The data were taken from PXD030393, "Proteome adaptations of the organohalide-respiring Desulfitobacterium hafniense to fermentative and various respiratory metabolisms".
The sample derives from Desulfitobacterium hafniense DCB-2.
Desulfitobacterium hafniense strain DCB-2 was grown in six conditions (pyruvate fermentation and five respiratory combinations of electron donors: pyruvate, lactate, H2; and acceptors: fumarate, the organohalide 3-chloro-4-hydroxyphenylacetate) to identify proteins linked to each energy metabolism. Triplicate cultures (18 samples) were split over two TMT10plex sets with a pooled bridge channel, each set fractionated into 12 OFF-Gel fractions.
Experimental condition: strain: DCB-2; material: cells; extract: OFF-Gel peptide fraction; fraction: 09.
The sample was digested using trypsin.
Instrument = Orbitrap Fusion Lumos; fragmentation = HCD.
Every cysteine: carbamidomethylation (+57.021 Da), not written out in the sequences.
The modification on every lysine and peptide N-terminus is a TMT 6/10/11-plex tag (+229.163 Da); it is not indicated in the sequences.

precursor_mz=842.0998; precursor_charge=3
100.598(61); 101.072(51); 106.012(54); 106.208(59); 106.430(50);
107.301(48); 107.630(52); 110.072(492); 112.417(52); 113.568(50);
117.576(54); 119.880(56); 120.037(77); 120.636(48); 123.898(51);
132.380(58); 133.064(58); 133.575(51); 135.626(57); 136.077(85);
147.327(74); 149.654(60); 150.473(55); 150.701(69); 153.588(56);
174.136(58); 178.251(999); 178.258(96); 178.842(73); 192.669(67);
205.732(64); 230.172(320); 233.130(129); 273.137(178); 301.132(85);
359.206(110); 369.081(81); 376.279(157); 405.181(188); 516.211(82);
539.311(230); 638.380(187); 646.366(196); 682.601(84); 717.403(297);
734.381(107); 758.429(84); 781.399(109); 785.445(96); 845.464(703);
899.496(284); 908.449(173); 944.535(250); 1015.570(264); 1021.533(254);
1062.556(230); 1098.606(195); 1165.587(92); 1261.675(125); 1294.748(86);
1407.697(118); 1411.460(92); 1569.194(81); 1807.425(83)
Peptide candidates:
* LSSEAQVAM[Oxidation]YHYNFVM[Dioxidation]K, probability 0.75
* LSSEAQVAMYH[Oxidation]YNFVM[Dioxidation]K, probability 0.15
Protein match: Reductive dehalogenase (Dhaf_0713, B8FVZ1)
Assignments for the leading candidate:
m/z 845.464: b6
m/z 110.072: Imm-H
m/z 230.172: intact tag
m/z 717.403: b5
m/z 899.496: y5
m/z 1015.570: b8
m/z 944.535: b7
m/z 539.311: y2
m/z 1062.556: y6
m/z 646.366: b4
m/z 1098.606: b9-CH4SO
m/z 638.380: y3
m/z 376.279: y1
m/z 1261.675: b10-CH4SO
m/z 785.445: y4
m/z 136.077: Imm-Y
m/z 101.072: Imm-Q